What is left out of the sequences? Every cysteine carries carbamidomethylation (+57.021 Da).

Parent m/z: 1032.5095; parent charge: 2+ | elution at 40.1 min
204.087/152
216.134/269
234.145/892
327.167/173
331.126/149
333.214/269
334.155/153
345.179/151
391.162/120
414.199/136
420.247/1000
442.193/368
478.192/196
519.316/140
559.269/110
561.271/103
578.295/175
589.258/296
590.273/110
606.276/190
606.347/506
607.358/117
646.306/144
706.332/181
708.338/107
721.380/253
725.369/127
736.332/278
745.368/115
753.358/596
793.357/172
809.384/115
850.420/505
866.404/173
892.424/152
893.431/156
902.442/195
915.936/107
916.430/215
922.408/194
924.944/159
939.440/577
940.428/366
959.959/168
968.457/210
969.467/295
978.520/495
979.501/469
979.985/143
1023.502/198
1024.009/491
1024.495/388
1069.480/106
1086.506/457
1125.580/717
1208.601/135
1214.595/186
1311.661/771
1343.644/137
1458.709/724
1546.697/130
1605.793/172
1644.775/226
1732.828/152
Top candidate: KSENFFWFKEDSVSVSK, 99%
Modified residues: none; Molecular formula: C96H138N22O29; Matched intensity: 69%; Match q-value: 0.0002; Species: Galleria mellonella; Measured neutral mass: 2063.004 Da; Residues the ladder does not order: S16-K17
Marked peaks:
216.134  b2
234.145  y2
327.167  b3-H2O
331.126  int SEN
333.214  y3
334.155  int FW
345.179  b3
391.162  int ENF
420.247  y4
442.193  b4-NH3
478.192  int SENF
519.316  y5
589.258  b5-NH3
606.347  y6
721.380  y7
736.332  b6-NH3
753.358  b6
850.420  y8
866.404  b14^2
915.936  b15^2
916.430  y15-NH3^2
922.408  b7-NH3
924.944  y15^2
939.440  b7
959.959  y16-NH3^2
968.457  y16^2
978.520  y9
1023.502  p-H2O^2
1024.009  p-NH3^2
1069.480  b8-NH3
1086.506  b8
1125.580  y10
1214.595  b9
1311.661  y11
1343.644  b10
1605.793  y13
1644.775  b13

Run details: The sample derives from Galleria mellonella. Sample conditions: material: saliva; time: larva; medium: beeswax. Peptides were generated by digestion with trypsin. Instrument for these spectra: Q Exactive HF.